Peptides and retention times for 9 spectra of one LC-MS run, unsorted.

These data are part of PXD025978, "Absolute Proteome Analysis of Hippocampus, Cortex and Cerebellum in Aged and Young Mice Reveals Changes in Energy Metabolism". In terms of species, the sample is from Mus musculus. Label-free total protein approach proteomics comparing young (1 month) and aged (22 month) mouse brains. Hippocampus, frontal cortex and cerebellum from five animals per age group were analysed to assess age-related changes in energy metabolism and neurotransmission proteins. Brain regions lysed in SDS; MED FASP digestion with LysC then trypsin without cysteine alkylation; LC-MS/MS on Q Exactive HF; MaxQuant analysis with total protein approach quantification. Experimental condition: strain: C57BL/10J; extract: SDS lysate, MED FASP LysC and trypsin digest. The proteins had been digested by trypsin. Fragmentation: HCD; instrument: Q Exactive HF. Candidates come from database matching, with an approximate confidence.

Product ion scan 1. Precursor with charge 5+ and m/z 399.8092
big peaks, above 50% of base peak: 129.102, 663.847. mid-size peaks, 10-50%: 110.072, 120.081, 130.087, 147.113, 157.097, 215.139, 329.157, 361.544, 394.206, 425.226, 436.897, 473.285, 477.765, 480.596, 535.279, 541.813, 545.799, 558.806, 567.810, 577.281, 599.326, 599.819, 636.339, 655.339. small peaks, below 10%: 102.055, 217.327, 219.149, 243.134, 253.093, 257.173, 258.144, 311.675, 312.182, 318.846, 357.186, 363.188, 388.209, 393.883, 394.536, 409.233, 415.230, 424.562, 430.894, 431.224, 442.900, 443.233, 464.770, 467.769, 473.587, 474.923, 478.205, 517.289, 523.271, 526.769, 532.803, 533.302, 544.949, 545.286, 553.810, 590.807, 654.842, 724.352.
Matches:
- GRDVHRAGIATHFVDSEK: 99%
Assignments: 102.055 [E immonium] | 110.072 [H immonium] | 120.081 [F immonium] | 129.102 [y1-H2O] | 130.087 [y1-NH3] | 147.113 [y1] | 258.144 [y2-H2O] | 329.157 [b3] | 357.186 [y16 5+] | 363.188 [y3] | 424.562 [b12 3+] | 425.226 [b8 2+] | 473.587 [b13 3+] | 517.289 [b10 2+] | 523.271 [y14 3+] | 544.949 [b15 3+] | 545.286 [b15 3+ M+1] | 558.806 [b11-H2O 2+] | 567.810 [b11 2+] | 577.281 [y5] | 636.339 [b12 2+] | 724.352 [y6]
Elution time: 28.0 minutes

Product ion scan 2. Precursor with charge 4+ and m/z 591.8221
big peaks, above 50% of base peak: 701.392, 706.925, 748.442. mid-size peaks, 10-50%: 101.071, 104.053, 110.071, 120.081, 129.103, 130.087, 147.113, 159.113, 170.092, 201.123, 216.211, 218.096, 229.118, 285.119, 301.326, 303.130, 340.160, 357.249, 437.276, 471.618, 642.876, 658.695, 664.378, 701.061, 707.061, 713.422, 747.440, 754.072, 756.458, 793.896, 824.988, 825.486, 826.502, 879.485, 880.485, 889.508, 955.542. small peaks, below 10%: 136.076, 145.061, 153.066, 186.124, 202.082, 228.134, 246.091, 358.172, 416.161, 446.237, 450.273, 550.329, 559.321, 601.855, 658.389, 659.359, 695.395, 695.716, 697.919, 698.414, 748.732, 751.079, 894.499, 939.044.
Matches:
- NMQNVEHVPLTLDRAMRLVK: 99%
Assignments: 101.071 [Q immonium] | 104.053 [M immonium] | 110.071 [H immonium] | 129.103 [y1-H2O] | 130.087 [y1-NH3] | 147.113 [y1] | 218.096 [a2] | 246.091 [b2] | 437.276 [y7 2+] | 471.618 [y12 3+] | 550.329 [y14 3+] | 601.855 [y10 2+] | 664.378 [y17 3+] | 697.919 [y12-H2O 2+] | 698.414 [y12-NH3 2+] | 706.925 [y12 2+] | 707.061 [y18 3+] | 756.458 [y13 2+] | 824.988 [y14 2+] | 825.486 [y14 2+ M+1] | 889.508 [y15 2+] | 939.044 [y16 2+]
Another precursor seems to contribute: GAVELENLPLK (2+), giving 228.134 [b3] | 357.249 [y3] | 713.422 [y6] | 826.502 [y7] | 955.542 [y8]
Elution time: 77.6 minutes

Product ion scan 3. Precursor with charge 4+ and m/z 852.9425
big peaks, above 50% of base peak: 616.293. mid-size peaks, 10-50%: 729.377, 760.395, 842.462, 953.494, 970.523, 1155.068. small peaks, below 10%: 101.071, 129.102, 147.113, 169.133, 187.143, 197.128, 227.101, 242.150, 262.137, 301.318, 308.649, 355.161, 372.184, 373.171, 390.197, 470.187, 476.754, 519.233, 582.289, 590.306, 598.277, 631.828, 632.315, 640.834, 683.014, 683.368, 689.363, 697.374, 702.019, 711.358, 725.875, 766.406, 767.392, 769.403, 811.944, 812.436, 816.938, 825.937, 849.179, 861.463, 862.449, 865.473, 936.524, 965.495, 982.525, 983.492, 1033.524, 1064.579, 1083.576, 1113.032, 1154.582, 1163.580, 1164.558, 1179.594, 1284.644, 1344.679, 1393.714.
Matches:
- VPLSRSPQAQDTLGSLAGGQTGCTIQLLPEQDK: 99%
Assignments: 101.071 [Q immonium] | 129.102 [y1-H2O] | 147.113 [y1] | 169.133 [a2] | 197.128 [b2] | 227.101 [int PE] | 242.150 [int IQ] | 262.137 [y2] | 308.649 [y5 2+] | 355.161 [int PEQ] | 372.184 [y3-H2O] | 373.171 [y3-NH3] | 390.197 [y3] | 470.187 [int PEQD] | 476.754 [y8-H2O 2+] | 519.233 [y4] | 590.306 [b11 2+] | 598.277 [y5-H2O] | 616.293 [y5] | 631.828 [b12-H2O 2+] | 632.315 [b12-NH3 2+] | 640.834 [b12 2+] | 697.374 [b13 2+] | 711.358 [y6-H2O] | 725.875 [b14 2+] | 729.377 [y6] | 760.395 [b15-H2O 2+] | 769.403 [b15 2+] | 816.938 [b16-H2O 2+] | 825.937 [b16 2+] | 842.462 [y7] | 861.463 [b17 2+] | 865.473 [b8] | 936.524 [b9] | 953.494 [y8-NH3] | 970.523 [y8] | 982.525 [b20 2+] | 1064.579 [b10] | 1113.032 [b23 2+] | 1154.582 [b24-H2O 2+] | 1155.068 [b24-NH3 2+] | 1163.580 [b24 2+] | 1164.558 [y23-NH3 2+] | 1179.594 [b11] | 1344.679 [y12]
Elution time: 94.3 minutes

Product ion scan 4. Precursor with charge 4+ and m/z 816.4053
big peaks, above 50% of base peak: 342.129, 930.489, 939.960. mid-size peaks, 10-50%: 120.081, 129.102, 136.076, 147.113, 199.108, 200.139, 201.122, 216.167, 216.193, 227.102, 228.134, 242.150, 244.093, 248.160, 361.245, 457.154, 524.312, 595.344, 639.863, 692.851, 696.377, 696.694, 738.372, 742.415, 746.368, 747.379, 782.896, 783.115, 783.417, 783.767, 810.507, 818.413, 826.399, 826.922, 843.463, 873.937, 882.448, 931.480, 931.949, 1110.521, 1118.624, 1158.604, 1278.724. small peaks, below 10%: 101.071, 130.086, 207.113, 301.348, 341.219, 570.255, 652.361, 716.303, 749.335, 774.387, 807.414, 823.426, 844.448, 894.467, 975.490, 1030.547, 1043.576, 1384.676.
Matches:
- NIIAEHEIRNISCAAQDPEDLSTFAYITK: 99%
Assignments: 101.071 [Q immonium] | 120.081 [F immonium] | 129.102 [y1-H2O] | 130.086 [y1-NH3] | 136.076 [Y immonium] | 147.113 [y1] | 199.108 [int PE-CO] | 200.139 [a2] | 201.122 [int IS] | 227.102 [int PE] | 228.134 [b2] | 244.093 [int QD] | 248.160 [y2] | 341.219 [b3] | 342.129 [int DPE] | 361.245 [y3] | 457.154 [int DPED] | 524.312 [y4] | 595.344 [y5] | 652.361 [b11 2+] | 692.851 [y12 2+] | 738.372 [b13-H2O 2+] | 742.415 [y6] | 747.379 [b13 2+] | 774.387 [b14-NH3 2+] | 782.896 [b14 2+] | 818.413 [b15 2+] | 843.463 [y7] | 873.937 [b16-NH3 2+] | 882.448 [b16 2+] | 930.489 [y8] | 939.960 [b17 2+] | 1043.576 [y9] | 1110.521 [b20 2+] | 1158.604 [y10]
Elution time: 95.6 minutes

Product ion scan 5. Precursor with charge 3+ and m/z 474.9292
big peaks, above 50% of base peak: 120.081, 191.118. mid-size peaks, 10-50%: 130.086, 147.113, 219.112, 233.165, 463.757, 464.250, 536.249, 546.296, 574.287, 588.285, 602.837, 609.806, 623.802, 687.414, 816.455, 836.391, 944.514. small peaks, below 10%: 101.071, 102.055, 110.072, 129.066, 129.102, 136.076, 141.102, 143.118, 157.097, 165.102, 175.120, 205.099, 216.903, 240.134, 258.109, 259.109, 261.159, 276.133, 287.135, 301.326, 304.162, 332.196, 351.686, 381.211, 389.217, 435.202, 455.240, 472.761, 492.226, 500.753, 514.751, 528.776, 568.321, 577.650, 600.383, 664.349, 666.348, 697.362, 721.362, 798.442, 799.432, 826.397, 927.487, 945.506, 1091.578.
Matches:
- AFLFQESPRSIK: 99%
Assignments: 101.071 [Q immonium] | 102.055 [E immonium] | 120.081 [F immonium] | 129.102 [y1-H2O] | 130.086 [y1-NH3] | 147.113 [y1] | 191.118 [a2] | 219.112 [b2] | 233.165 [int FL-CO] | 258.109 [int QE] | 261.159 [int FL] | 276.133 [int FQ] | 332.196 [b3] | 389.217 [int LFQ] | 463.757 [y8-H2O 2+] | 464.250 [y8-NH3 2+] | 472.761 [y8 2+] | 546.296 [y9 2+] | 600.383 [y5] | 602.837 [y10 2+] | 687.414 [y6] | 798.442 [y7-H2O] | 799.432 [y7-NH3] | 816.455 [y7] | 927.487 [y8-NH3] | 944.514 [y8] | 1091.578 [y9]
Elution time: 63.2 minutes

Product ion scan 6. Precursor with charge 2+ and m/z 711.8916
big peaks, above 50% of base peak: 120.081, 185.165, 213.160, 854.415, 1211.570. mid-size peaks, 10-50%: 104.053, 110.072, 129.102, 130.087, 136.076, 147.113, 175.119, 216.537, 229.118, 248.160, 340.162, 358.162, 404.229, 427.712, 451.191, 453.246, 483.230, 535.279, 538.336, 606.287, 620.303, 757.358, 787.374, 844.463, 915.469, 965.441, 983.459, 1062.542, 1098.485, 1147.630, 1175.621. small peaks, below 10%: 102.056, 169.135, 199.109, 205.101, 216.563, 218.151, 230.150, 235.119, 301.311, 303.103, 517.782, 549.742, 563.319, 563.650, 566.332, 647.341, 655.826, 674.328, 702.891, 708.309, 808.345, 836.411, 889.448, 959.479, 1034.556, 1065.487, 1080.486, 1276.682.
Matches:
- MTDLGRLGAFITK: 99%
Assignments: 104.053 [M immonium] | 120.081 [F immonium] | 129.102 [y1-H2O] | 130.087 [y1-NH3] | 147.113 [y1] | 205.101 [a2] | 230.150 [y2-H2O] | 248.160 [y2] | 538.336 [y10 2+] | 674.328 [b6] | 702.891 [parent-H2O 2+] | 915.469 [b9] | 1062.542 [b10] | 1147.630 [a11] | 1175.621 [b11] | 1276.682 [b12]
Elution time: 81.6 minutes

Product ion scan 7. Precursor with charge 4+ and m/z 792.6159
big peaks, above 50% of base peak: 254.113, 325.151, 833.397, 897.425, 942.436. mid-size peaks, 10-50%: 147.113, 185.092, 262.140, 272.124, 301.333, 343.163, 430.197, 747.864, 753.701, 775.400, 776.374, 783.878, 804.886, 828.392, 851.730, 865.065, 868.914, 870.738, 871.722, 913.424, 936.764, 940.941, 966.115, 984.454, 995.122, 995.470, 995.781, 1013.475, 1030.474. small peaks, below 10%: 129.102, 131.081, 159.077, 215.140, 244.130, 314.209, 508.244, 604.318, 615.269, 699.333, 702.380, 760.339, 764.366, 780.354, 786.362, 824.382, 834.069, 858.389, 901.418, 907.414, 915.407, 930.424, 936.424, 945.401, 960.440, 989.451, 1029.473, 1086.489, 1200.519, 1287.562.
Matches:
- (+42.01)-AASASQGGRSGGGGGSSGAGGGPSCGTSSSRSGLLDK: 99%
Assignments: 129.102 [y1-H2O] | 131.081 [int AS-CO] | 147.113 [y1] | 159.077 [int AS] | 185.092 [b2] | 244.130 [a3] | 254.113 [b3-H2O] | 262.140 [y2] | 272.124 [b3] | 325.151 [b4-H2O] | 343.163 [b4] | 430.197 [b5] | 604.318 [y12 2+] | 615.269 [b7] | 699.333 [y14 2+] | 747.864 [y15 2+] | 776.374 [y16 2+] | 804.886 [y17 2+] | 824.382 [y18-H2O 2+] | 828.392 [b9] | 833.397 [y18 2+] | 851.730 [y30 3+] | 868.914 [y19 2+] | 870.738 [y31 3+] | 897.425 [y20 2+] | 913.424 [y32 3+] | 940.941 [y21 2+] | 942.436 [y33 3+] | 966.115 [y34 3+] | 984.454 [y22 2+] | 995.122 [y35 3+] | 1029.473 [b12] | 1086.489 [b13] | 1287.562 [b16]
Elution time: 38.6 minutes

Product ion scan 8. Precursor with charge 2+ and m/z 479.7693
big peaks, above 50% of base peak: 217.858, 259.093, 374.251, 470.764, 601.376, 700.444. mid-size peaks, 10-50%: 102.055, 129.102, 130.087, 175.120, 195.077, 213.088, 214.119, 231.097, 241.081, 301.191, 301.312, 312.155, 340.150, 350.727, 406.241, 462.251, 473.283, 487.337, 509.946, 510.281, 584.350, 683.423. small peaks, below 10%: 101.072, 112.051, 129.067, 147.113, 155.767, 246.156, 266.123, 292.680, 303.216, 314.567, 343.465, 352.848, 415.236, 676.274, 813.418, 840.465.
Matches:
- EEVNIARK: 99%
Assignments: 102.055 [a1] | 129.102 [y1-H2O] | 130.087 [y1-NH3] | 147.113 [y1] | 214.119 [int VN] | 231.097 [a2] | 241.081 [b2-H2O] | 259.093 [b2] | 292.680 [y5-NH3 2+] | 301.191 [y5 2+] | 303.216 [y2] | 340.150 [b3-H2O] | 350.727 [y6 2+] | 374.251 [y3] | 406.241 [y7-H2O 2+] | 470.764 [parent-H2O 2+] | 487.337 [y4] | 584.350 [y5-NH3] | 601.376 [y5] | 683.423 [y6-NH3] | 700.444 [y6]
Elution time: 17.9 minutes

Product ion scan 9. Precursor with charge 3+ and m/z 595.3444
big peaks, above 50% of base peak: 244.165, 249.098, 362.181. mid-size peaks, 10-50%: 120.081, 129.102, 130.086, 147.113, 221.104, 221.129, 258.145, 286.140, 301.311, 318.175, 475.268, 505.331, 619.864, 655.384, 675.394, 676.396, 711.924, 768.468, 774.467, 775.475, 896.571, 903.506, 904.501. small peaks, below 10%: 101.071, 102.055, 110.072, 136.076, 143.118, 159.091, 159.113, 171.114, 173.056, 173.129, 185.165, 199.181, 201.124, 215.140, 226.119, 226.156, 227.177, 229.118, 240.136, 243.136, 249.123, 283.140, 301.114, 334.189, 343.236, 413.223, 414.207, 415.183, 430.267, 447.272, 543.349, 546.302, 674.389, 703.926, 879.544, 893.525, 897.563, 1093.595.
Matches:
- (-17.03)-QHLLANDIPRILVGNK: 99%
Assignments: 101.071 [Q immonium] | 110.072 [H immonium] | 129.102 [y1-H2O] | 130.086 [y1-NH3] | 147.113 [y1] | 199.181 [int LL-CO] | 201.124 [int DI-CO] | 221.104 [a2] | 227.177 [int LL] | 229.118 [int DI] | 249.098 [b2] | 301.114 [int AND] | 318.175 [y3] | 334.189 [a3] | 362.181 [b3] | 447.272 [a4] | 475.268 [b4] | 505.331 [y9 2+] | 546.302 [b5] | 619.864 [y11 2+] | 655.384 [y12 2+] | 675.394 [b12-H2O 2+] | 711.924 [y13 2+] | 768.468 [y14 2+] | 879.544 [y8-NH3] | 896.571 [y8]
Elution time: 93.4 minutes